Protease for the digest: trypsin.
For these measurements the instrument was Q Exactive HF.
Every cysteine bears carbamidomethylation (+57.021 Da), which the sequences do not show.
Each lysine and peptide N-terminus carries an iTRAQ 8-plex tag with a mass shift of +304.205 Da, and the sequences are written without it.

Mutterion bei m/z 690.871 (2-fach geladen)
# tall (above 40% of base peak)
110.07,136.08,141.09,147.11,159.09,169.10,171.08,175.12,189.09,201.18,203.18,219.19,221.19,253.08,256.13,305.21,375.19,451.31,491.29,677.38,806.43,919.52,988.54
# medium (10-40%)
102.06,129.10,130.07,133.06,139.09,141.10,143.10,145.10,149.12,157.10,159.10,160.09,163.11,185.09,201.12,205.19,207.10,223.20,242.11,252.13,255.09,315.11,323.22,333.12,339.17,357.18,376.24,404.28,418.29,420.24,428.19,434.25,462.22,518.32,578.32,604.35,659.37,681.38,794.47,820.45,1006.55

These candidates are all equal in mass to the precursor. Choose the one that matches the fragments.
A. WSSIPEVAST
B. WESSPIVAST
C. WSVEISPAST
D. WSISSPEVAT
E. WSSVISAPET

C - WSVEISPAST. Compare the matched b and y ions: 3 for A, 2 for B, 9 for C, 2 for D and 2 for E.

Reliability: almost certain
Fragment ions: 102.06: y_1-18, 159.09: W immonium, 189.09: y_2-18, 207.10: y_2, 256.13: int. SPA, 357.18: y_4-18, 375.19: y_4, 462.22: y_5, 491.29: b_1, 578.32: b_2, 659.37: b_3-18, 677.38: b_3, 806.43: b_4, 919.52: b_5, 988.54: b_6-18, 1006.55: b_6